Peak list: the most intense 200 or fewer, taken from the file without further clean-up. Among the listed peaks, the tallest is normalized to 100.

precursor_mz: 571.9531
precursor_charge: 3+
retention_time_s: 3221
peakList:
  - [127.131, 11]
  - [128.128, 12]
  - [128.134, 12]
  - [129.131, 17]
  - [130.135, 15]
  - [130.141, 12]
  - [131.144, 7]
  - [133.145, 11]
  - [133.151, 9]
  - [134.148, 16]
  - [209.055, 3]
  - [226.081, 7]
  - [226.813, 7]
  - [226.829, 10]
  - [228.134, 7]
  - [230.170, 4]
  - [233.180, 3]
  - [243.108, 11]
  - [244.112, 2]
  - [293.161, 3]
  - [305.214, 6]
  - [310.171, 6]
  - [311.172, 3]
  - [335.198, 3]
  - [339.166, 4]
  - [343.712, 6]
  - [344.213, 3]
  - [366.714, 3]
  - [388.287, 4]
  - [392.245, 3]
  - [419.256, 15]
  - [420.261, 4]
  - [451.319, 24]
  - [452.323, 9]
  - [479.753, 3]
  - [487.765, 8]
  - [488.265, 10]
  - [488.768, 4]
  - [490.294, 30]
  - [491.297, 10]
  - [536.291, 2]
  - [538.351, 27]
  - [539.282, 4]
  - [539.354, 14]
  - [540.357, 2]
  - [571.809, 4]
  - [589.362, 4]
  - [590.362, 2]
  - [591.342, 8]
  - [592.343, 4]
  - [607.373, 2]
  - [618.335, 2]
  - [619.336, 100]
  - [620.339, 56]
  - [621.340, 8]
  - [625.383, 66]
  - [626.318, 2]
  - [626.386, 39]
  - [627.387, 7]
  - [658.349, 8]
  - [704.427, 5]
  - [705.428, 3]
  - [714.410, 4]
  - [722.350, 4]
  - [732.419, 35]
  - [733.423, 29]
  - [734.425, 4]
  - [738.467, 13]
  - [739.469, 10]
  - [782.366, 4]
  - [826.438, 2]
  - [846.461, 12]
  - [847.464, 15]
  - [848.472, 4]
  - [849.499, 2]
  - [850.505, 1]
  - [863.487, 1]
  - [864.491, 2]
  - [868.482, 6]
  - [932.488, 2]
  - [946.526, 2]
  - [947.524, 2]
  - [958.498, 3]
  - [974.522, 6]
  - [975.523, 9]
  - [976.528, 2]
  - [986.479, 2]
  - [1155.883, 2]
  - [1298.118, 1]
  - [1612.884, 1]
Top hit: [TMTpro]-SM[Oxidation]QDPIADM[Oxidation]LTR
Certainty: good
PTMs: a TMTpro tag on the N-terminus, oxidation on M2 and oxidation on M9
Molecular formula: C64[13C]7H121N17[15N]2O25S2
Cleavages seen: 5 of 11
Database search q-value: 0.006
Neutral mass: 1712.837 Da
Residues whose order the peaks leave open: Q3-D4, P5-I6, A7-D8, M9-R12
Assigned peaks:
ion	m/z
reporter	127.131
reporter	128.128
reporter	128.134
reporter	129.131
reporter	130.135
reporter	130.141
reporter	131.144
reporter	133.145
reporter	133.151
reporter	134.148
cleaved tag	305.214
b1	392.245
y4	536.291
b2	539.282
y6-CH4SO	658.349
y6	722.350
b4	782.366
y8	932.488

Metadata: Cleaved with trypsin. Spectra were acquired on Orbitrap Fusion Lumos.